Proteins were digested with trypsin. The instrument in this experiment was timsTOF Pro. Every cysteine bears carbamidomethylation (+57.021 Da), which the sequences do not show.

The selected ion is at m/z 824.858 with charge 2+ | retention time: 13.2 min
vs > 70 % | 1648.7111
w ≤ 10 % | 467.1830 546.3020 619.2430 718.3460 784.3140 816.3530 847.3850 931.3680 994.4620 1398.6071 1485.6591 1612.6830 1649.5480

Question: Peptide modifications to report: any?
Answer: None.

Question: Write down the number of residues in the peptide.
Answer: 14 residues in total.

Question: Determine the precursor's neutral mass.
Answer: 1647.701 Da = 2 × (m/z − 1.00728).

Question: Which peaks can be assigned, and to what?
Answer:
y4 546.30
y6 +GD 718.35
y7 +E 847.39
y8 +F 994.46
y12 1398.61
y13 +S 1485.66
b4 467.18
b8 931.37
b7-H2O 784.31
p-NH3^2+ 816.35
p 1648.71

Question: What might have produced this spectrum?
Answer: YSSESTFEGDNERK
Posterior probability: 99%